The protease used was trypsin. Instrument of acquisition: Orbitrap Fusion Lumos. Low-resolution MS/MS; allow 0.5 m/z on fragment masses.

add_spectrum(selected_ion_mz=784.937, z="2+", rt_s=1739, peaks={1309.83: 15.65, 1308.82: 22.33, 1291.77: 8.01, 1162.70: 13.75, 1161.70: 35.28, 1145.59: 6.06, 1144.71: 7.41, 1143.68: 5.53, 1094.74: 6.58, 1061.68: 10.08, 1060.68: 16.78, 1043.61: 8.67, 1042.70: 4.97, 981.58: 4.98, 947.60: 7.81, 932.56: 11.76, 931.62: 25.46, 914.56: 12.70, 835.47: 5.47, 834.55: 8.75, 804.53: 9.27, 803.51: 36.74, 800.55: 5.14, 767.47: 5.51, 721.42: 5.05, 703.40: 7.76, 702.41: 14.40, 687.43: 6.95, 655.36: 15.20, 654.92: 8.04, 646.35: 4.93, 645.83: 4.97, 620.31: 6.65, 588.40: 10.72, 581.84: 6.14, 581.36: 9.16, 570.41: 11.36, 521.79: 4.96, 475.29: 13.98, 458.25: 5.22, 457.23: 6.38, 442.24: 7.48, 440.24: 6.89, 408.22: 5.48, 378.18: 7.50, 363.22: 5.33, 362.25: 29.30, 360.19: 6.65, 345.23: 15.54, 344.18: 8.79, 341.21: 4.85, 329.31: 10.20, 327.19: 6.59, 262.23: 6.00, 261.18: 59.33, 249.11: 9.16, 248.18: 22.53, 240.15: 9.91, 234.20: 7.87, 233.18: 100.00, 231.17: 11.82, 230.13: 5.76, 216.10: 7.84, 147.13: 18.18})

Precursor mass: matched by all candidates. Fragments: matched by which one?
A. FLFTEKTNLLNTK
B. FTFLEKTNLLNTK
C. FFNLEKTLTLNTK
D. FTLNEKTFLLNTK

The answer is A, FLFTEKTNLLNTK. A count of matched b and y ions gives 17 for A, 12 for B, 8 for C and 9 for D.

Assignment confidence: 0.99
Marked peaks: {"147.13": "y1", "230.13": "y2-H2O", "231.17": "y2-NH3", "233.18": "a2", "248.18": "y2", "261.18": "b2", "344.18": "y3-H2O", "345.23": "y3-NH3", "362.25": "y3", "363.22": "y3 isotope", "408.22": "b3", "475.29": "y4", "521.79": "y9-H2O^2+", "570.41": "y5-H2O", "581.36": "y10^2+", "588.40": "y5", "620.31": "b5-H2O", "655.36": "y11^2+", "702.41": "y6", "703.40": "y6 isotope", "803.51": "y7", "804.53": "y7 isotope", "914.56": "y8-NH3", "931.62": "y8", "932.56": "y8 isotope", "981.58": "b8", "1042.70": "y9-H2O", "1043.61": "y9-NH3", "1060.68": "y9", "1061.68": "y9 isotope", "1094.74": "b9", "1143.68": "y10-H2O", "1144.71": "y10-NH3", "1145.59": "y10-NH3 isotope", "1161.70": "y10", "1162.70": "y10 isotope", "1291.77": "y11-NH3", "1308.82": "y11", "1309.83": "y11 isotope"}